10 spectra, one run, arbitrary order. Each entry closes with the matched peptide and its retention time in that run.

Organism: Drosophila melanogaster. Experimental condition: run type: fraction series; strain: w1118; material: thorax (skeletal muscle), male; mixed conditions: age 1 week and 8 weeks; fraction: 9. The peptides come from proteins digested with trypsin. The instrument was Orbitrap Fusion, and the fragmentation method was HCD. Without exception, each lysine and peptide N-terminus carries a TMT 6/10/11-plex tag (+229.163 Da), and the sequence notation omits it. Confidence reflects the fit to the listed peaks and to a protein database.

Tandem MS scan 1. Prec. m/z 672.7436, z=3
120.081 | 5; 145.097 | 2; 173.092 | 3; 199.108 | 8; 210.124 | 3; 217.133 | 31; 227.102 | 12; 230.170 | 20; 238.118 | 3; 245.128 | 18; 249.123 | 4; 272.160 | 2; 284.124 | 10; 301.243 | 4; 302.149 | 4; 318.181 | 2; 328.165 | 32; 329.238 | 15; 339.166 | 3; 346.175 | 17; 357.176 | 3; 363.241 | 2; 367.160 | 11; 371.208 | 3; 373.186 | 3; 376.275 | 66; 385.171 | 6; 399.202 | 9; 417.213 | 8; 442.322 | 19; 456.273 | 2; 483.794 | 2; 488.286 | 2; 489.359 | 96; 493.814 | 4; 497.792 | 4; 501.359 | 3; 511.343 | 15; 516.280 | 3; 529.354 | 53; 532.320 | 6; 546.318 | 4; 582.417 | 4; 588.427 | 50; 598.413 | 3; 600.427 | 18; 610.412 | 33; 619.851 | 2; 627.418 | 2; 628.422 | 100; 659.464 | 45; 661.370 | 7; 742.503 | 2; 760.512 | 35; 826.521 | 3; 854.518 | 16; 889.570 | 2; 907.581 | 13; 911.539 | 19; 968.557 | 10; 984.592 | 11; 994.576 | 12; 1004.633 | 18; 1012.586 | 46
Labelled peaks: {"y1": 376.28, "y2": 489.36, "y3": 588.43, "y4": 659.46, "y5": 760.51, "y6": 907.58, "y7": 1004.63, "b1": 329.24, "b2": 442.32, "b3": 529.35, "b4": 628.42, "b6": 854.52, "b7": 911.54, "b8": 1012.59, "y5-H2O": 742.50, "y6-H2O": 889.57, "y7-H2O²⁺": 493.81, "b3-H2O": 511.34, "b4-H2O": 610.41, "b8-H2O": 994.58, "a1": 301.24, "a3": 501.36, "a4": 600.43, "a6": 826.52, "a8": 984.59, "TA-CO internal": 145.10, "TA internal": 173.09, "TP internal": 199.11, "PF-CO internal": 217.13, "PE internal": 227.10, "PF internal": 245.13, "FT internal": 249.12, "TAV internal": 272.16, "PEG internal": 284.12, "TPF-H2O internal": 328.17, "TPF internal": 346.18, "PEGT internal": 385.17, "PFTA internal": 417.21, "PFTAV internal": 516.28, "immonium F": 120.08, "tag ion": 230.17}
ID: VLSVPEGTPFTAVLK
ID confidence: 0.99
Recorded at 127.5 min

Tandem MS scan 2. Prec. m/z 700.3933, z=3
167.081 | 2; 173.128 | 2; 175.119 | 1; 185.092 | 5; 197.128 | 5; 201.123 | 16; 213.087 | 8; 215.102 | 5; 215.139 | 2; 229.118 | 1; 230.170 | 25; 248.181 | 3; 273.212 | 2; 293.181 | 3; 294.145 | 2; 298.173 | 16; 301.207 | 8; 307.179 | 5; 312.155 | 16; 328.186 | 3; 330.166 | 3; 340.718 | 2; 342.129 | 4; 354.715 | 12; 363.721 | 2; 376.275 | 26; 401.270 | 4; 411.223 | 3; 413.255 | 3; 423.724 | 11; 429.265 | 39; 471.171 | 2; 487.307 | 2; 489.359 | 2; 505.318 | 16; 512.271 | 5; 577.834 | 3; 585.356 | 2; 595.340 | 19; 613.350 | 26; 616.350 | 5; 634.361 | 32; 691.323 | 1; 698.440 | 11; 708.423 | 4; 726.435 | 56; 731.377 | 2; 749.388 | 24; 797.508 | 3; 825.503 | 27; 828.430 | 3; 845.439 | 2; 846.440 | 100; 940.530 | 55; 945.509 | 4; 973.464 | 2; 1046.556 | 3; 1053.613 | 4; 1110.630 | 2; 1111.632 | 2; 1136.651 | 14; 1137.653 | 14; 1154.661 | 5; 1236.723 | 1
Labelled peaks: {"y1": 376.28, "y2": 505.32, "y3": 634.36, "y4": 749.39, "y5": 846.44, "y5²⁺": 423.72, "y6": 945.51, "y7": 1046.56, "b1": 301.21, "b2": 429.27, "b4": 613.35, "b5": 726.44, "b6": 825.50, "b7": 940.53, "b8": 1053.61, "b9": 1154.66, "y2-H2O": 487.31, "y3-H2O": 616.35, "y4-H2O": 731.38, "y5-H2O": 828.43, "b4-H2O": 595.34, "b5-H2O": 708.42, "b9-H2O": 1136.65, "a1": 273.21, "a2": 401.27, "a4": 585.36, "a5": 698.44, "a6": 797.51, "PS-H2O internal": 167.08, "SL-CO internal": 173.13, "PS internal": 185.09, "VP internal": 197.13, "SL internal": 201.12, "PD internal": 213.09, "VD internal": 215.10, "IT internal": 215.14, "DI internal": 229.12, "PSL internal": 298.17, "VPD internal": 312.16, "LVD internal": 328.19, "DIT internal": 330.17, "PDE internal": 342.13, "PDEE internal": 471.17, "PSLVD internal": 512.27, "tag ion": 230.17, "b9-H2O M+1": 1137.65}
ID: AQPSLVDITVPDEEK
ID confidence: 0.99
Recorded at 87.3 min

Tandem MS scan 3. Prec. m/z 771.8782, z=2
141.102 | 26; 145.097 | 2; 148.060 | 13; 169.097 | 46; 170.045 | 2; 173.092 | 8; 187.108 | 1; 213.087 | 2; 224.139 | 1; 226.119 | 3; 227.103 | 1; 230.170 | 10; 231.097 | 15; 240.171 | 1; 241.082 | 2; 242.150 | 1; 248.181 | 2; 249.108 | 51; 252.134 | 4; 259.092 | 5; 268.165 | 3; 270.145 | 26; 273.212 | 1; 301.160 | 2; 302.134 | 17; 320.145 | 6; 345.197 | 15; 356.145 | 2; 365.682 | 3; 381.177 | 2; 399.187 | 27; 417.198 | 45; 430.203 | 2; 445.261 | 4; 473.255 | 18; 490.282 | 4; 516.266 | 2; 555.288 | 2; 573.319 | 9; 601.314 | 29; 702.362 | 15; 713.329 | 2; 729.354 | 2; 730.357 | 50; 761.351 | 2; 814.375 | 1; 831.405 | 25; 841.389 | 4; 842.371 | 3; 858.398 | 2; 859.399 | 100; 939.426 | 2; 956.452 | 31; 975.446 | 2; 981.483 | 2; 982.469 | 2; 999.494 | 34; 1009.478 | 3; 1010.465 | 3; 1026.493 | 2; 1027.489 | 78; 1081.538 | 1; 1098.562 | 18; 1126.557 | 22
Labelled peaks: {"y1": 148.06, "y2": 249.11, "y3": 320.15, "y4": 417.20, "y5": 516.27, "b1": 345.20, "b2": 473.26, "b3": 601.31, "b4": 730.36, "b5": 859.40, "b6": 956.45, "b7": 1027.49, "b8": 1126.56, "y2-H2O": 231.10, "y3-H2O": 302.13, "y4-H2O": 399.19, "b4-NH3": 713.33, "b5-H2O": 841.39, "b5-NH3": 842.37, "b6-NH3": 939.43, "b7-H2O": 1009.48, "b7-NH3": 1010.47, "a2": 445.26, "a3": 573.32, "a4": 702.36, "a5": 831.41, "a7": 999.49, "a8": 1098.56, "PA-CO internal": 141.10, "AT-CO internal": 145.10, "PA internal": 169.10, "AT internal": 173.09, "EP internal": 227.10, "EE-H2O internal": 241.08, "PAT-H2O internal": 252.13, "EE internal": 259.09, "PAV internal": 268.17, "PAT internal": 270.15, "EEP internal": 356.15, "tag ion": 230.17}
ID: DQQEEPAVPATE
ID confidence: 0.99
Recorded at 35.6 min

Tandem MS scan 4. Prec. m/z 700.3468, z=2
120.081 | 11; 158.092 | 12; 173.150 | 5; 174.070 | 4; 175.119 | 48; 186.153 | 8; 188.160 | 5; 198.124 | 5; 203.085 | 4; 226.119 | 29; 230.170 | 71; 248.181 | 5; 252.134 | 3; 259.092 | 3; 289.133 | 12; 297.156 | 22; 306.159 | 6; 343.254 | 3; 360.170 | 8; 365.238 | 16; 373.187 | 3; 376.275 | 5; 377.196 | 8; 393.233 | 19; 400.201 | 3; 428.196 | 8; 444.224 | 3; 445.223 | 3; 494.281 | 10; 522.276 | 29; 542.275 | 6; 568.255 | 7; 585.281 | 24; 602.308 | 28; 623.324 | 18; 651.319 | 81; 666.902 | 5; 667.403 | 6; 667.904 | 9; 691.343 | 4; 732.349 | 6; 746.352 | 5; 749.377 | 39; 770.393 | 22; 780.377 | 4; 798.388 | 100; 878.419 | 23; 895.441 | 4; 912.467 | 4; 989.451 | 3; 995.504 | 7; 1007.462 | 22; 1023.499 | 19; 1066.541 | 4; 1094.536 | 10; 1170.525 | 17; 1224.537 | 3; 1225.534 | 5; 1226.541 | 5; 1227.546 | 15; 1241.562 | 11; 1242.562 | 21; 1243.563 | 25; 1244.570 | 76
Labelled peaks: {"y1": 175.12, "y2": 306.16, "y3": 377.20, "y5": 602.31, "y6": 749.38, "y7": 878.42, "y8": 1007.46, "b1": 393.23, "b2": 522.28, "b3": 651.32, "b4": 798.39, "b5": 895.44, "b6": 1023.50, "b7": 1094.54, "y1-NH3": 158.09, "y2-NH3": 289.13, "y3-NH3": 360.17, "y5-NH3": 585.28, "y6-NH3": 732.35, "y8-H2O": 989.45, "b4-H2O": 780.38, "a1": 365.24, "a2": 494.28, "a3": 623.32, "a4": 770.39, "a6": 995.50, "a7": 1066.54, "precursor-H2O²⁺": 691.34, "PQ-CO internal": 198.12, "AM internal": 203.09, "PQ internal": 226.12, "EE internal": 259.09, "PQA internal": 297.16, "FPQ internal": 373.19, "PQAM internal": 428.20, "FPQA internal": 444.22, "immonium F": 120.08, "tag ion": 230.17}
ID: YEEFPQAMR
ID confidence: 0.99
Recorded at 51.3 min

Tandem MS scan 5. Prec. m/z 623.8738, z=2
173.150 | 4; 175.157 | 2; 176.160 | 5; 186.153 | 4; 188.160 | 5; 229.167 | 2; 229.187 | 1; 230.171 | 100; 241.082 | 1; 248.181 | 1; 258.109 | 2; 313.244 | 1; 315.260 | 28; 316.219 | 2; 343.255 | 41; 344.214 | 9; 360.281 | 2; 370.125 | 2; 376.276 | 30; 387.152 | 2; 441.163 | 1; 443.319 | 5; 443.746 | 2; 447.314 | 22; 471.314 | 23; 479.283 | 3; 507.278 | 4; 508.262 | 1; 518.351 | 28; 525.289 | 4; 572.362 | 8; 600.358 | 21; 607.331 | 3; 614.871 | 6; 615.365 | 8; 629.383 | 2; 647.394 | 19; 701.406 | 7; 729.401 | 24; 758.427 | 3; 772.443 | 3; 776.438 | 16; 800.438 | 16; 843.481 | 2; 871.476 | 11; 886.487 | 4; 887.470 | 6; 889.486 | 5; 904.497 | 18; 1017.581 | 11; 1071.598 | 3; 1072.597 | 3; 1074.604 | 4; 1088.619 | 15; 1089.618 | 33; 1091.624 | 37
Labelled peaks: {"y1": 376.28, "y2": 447.31, "y3": 518.35, "y4": 647.39, "y5": 776.44, "y6": 904.50, "b1": 343.26, "b2": 471.31, "b3": 600.36, "b4": 729.40, "b5": 800.44, "b6": 871.48, "y4-H2O": 629.38, "y5-H2O": 758.43, "y6-H2O": 886.49, "y6-NH3": 887.47, "y6-H2O²⁺": 443.75, "a1": 315.26, "a2": 443.32, "a3": 572.36, "a4": 701.41, "a5": 772.44, "a6": 843.48, "precursor-H2O²⁺": 614.87, "precursor-NH3²⁺": 615.37, "QE internal": 258.11, "QEE internal": 387.15, "tag ion": 230.17}
ID: LQEEAAK
ID confidence: 0.99
Recorded at 34.9 min

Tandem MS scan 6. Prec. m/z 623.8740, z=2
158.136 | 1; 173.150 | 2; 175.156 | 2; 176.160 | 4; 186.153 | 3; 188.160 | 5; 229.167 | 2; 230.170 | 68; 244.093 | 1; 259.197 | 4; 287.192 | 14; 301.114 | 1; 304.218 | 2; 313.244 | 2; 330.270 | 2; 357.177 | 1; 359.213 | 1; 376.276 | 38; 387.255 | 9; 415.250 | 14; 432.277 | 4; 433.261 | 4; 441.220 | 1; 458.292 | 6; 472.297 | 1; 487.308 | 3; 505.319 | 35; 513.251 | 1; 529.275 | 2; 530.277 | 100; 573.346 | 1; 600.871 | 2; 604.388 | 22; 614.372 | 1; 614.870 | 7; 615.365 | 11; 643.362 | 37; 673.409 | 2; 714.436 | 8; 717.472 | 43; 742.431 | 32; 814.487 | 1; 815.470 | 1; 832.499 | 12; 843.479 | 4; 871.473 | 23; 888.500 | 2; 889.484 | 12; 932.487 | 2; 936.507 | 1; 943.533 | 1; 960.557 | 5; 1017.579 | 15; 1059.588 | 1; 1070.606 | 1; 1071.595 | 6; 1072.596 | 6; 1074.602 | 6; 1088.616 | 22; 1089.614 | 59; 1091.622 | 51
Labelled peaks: {"y1": 376.28, "y2": 505.32, "y3": 604.39, "y4": 717.47, "y5": 832.50, "y6": 960.56, "b1": 287.19, "b2": 415.25, "b3": 530.28, "b4": 643.36, "b5": 742.43, "b6": 871.47, "y2-H2O": 487.31, "y5-H2O": 814.49, "y5-NH3": 815.47, "y6-NH3": 943.53, "b3-NH3": 513.25, "a1": 259.20, "a2": 387.26, "a5": 714.44, "a6": 843.48, "precursor-H2O²⁺": 614.87, "precursor-NH3²⁺": 615.37, "QD internal": 244.09, "QDL internal": 357.18, "tag ion": 230.17}
ID: GQDLVEK
ID confidence: 0.99
Recorded at 38.2 min

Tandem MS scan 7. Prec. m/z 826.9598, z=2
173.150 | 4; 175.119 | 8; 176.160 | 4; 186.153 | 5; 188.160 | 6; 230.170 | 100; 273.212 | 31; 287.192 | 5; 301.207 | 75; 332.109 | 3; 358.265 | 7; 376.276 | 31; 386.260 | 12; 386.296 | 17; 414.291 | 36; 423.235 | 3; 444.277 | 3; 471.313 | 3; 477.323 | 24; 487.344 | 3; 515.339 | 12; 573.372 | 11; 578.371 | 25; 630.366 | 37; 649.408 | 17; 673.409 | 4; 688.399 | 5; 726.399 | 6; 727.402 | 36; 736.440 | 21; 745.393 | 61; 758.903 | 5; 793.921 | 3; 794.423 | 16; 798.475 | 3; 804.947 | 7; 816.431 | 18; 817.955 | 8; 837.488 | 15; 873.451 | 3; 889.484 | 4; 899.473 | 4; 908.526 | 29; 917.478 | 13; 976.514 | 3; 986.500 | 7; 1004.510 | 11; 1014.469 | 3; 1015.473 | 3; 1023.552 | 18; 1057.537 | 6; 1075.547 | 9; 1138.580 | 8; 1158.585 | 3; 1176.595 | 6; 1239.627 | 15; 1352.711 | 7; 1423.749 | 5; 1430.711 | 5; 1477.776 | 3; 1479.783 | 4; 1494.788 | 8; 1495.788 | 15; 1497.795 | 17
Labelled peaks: {"y1": 376.28, "y2": 477.32, "y3": 578.37, "y4": 649.41, "y5": 736.44, "y6": 837.49, "y7": 908.53, "y8": 1023.55, "y9": 1138.58, "y10": 1239.63, "y11": 1352.71, "b1": 301.21, "b2": 414.29, "b3": 515.34, "b4": 630.37, "b5": 745.39, "b6": 816.43, "b7": 917.48, "b8": 1004.51, "b9": 1075.55, "b10": 1176.60, "y1-H2O": 358.27, "b7-H2O": 899.47, "b8-H2O": 986.50, "b9-H2O": 1057.54, "b10-H2O": 1158.59, "a1": 273.21, "a2": 386.30, "a3": 487.34, "a7": 889.48, "a8": 976.51, "precursor-H2O²⁺": 817.96, "TDD internal": 332.11, "tag ion": 230.17}
ID: AITDDATSATTK
ID confidence: 0.99
Recorded at 36.7 min

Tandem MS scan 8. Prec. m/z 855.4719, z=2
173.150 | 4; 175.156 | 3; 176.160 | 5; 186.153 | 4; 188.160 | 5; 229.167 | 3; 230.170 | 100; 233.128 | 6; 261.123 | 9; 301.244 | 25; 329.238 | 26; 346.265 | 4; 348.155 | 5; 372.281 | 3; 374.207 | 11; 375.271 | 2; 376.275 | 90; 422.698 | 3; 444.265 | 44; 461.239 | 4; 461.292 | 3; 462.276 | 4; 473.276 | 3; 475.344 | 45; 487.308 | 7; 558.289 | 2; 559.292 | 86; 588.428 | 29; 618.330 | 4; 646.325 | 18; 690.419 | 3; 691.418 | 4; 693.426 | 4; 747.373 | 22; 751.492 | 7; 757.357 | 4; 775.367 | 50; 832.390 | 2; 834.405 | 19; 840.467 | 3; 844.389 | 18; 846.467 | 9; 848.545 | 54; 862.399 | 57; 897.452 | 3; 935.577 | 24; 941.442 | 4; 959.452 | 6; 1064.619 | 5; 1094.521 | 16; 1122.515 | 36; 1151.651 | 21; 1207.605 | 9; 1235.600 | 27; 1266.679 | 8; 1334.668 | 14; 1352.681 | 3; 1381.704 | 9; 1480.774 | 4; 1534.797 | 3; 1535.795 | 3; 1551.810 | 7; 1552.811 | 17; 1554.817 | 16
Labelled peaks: {"y1": 376.28, "y2": 475.34, "y3": 588.43, "y4": 751.49, "y5": 848.55, "y6": 935.58, "y7": 1064.62, "y8": 1151.65, "y9": 1266.68, "y10": 1381.70, "b1": 329.24, "b2": 444.27, "b3": 559.29, "b4": 646.33, "b5": 775.37, "b6": 862.40, "b7": 959.45, "b8": 1122.52, "b9": 1235.60, "b10": 1334.67, "b5-H2O": 757.36, "b6-H2O": 844.39, "b7-H2O": 941.44, "a1": 301.24, "a4": 618.33, "a5": 747.37, "a6": 834.41, "a8": 1094.52, "a9": 1207.61, "precursor-H2O²⁺": 846.47, "PY-CO internal": 233.13, "PY internal": 261.12, "SPY internal": 348.16, "PYL internal": 374.21, "SPYL internal": 461.24, "PYLV internal": 473.28, "tag ion": 230.17}
ID: VDDSESPYLVK
ID confidence: 0.99
Recorded at 60.7 min

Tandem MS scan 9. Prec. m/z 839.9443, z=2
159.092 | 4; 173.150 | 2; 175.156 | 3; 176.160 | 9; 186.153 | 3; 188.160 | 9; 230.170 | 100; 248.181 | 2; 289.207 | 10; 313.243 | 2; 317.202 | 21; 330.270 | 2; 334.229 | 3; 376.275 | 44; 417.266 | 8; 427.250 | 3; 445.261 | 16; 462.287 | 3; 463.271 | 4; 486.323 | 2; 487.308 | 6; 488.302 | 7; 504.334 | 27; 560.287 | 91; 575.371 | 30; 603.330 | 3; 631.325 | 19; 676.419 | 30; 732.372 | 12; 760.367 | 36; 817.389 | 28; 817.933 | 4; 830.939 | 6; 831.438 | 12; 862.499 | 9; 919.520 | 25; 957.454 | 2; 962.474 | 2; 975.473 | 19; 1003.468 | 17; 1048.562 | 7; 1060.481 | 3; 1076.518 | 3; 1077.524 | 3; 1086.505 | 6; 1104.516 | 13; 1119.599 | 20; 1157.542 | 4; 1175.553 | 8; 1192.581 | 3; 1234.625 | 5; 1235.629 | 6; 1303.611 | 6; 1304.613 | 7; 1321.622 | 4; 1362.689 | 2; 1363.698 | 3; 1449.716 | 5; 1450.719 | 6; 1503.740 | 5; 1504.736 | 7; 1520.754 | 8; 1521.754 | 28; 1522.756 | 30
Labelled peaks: {"y1": 376.28, "y2": 504.33, "y3": 575.37, "y4": 676.42, "y5": 862.50, "y6": 919.52, "y7": 1048.56, "y8": 1119.60, "y9": 1234.63, "y10": 1362.69, "b1": 317.20, "b2": 445.26, "b3": 560.29, "b4": 631.33, "b5": 760.37, "b6": 817.39, "b7": 1003.47, "b8": 1104.52, "b9": 1175.55, "b10": 1303.61, "y2-H2O": 486.32, "y2-NH3": 487.31, "b2-H2O": 427.25, "b8-H2O": 1086.51, "b9-H2O": 1157.54, "a1": 289.21, "a2": 417.27, "a4": 603.33, "a5": 732.37, "a7": 975.47, "a8": 1076.52, "precursor-H2O²⁺": 830.94, "precursor-NH3²⁺": 831.44, "immonium W": 159.09, "tag ion": 230.17, "a8 M+1": 1077.52, "y9 M+1": 1235.63, "b10 M+1": 1304.61, "y10 M+1": 1363.70}
ID: SQDAEGWTAQK
ID confidence: 0.99
Recorded at 38.4 min

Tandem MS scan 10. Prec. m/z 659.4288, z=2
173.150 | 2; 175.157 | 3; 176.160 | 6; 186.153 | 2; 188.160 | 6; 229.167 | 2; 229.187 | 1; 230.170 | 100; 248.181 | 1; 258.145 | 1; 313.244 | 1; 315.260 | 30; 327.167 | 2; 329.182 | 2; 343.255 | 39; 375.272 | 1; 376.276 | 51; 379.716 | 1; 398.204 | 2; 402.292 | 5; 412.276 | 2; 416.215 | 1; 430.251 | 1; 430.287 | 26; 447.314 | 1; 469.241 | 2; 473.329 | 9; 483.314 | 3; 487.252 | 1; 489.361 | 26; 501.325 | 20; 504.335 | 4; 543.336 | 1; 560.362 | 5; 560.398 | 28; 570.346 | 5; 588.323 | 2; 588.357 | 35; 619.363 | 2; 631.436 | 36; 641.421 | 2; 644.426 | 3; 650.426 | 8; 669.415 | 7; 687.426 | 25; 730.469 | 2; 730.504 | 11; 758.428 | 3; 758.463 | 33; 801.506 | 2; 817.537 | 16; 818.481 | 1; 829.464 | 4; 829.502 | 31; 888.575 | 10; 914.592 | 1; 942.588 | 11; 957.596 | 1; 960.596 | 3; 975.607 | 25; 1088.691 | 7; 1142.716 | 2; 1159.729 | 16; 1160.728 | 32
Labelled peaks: {"y1": 376.28, "y2": 489.36, "y3": 560.40, "y4": 631.44, "y5": 730.50, "y6": 817.54, "y7": 888.58, "y8": 975.61, "b1": 343.26, "b2": 430.29, "b3": 501.33, "b4": 588.36, "b5": 687.43, "b6": 758.46, "b7": 829.50, "b8": 942.59, "y8-H2O": 957.60, "b2-H2O": 412.28, "b3-H2O": 483.31, "b4-H2O": 570.35, "b5-H2O": 669.42, "a1": 315.26, "a2": 402.29, "a3": 473.33, "a4": 560.36, "a6": 730.47, "a7": 801.51, "a8": 914.59, "precursor-H2O²⁺": 650.43, "ASV internal": 258.15, "ASVA internal": 329.18, "tag ion": 230.17}
ID: LSASVAALK
ID confidence: 0.99
Recorded at 72.2 min